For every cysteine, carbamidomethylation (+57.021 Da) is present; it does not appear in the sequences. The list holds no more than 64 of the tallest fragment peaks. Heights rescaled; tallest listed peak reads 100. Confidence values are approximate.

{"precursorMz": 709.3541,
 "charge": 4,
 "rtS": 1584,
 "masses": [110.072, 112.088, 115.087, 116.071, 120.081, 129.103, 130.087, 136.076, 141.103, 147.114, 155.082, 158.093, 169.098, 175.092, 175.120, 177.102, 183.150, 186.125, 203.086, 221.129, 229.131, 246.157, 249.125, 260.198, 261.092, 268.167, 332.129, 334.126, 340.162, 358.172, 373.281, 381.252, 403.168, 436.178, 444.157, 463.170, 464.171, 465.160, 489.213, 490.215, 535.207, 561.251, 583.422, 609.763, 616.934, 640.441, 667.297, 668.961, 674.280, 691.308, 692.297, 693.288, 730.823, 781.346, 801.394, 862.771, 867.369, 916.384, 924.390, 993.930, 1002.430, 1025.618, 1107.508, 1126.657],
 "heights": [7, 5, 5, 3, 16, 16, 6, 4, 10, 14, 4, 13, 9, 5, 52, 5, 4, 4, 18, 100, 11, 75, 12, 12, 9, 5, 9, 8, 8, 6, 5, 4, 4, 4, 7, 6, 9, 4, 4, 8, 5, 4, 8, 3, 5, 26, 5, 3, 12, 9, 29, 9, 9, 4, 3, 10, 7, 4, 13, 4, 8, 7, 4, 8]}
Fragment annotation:
147.114: y1
260.198: y2
373.281: y3
583.422: y5
640.441: y6
1025.618: y10
1126.657: y11
862.771: y24³⁺
249.125: b2
129.103: y1-H2O
130.087: y1-NH3
535.207: b10-H2O²⁺
221.129: a2
268.167: int. GPL
381.252: int. GPLI
444.157: int. PACD
110.072: H immonium
120.081: F immonium
Rank 1: TFPACDGSHNKHNELTGDNVGPLILK 0.90
PTMs: only the fixed ones
Error: +2.0 ppm
Bonds covered: 8 of 25
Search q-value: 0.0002
Neutral mass: 2833.387 Da
Order not fixed by the main ion series: T1-F2, P3-L15, G17-V20, P22-L23

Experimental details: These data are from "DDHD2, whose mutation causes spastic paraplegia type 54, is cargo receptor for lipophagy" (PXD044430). The sample under study is from Homo sapiens. Experimental condition: strain: 293T; material: cell lysate; genotype: FLAG-DDHD2 overexpression; treatment: oleic acid; extract: anti-FLAG immunoprecipitation. The peptides result from digestion with trypsin. Fragmentation: HCD; instrument: Orbitrap Fusion Lumos.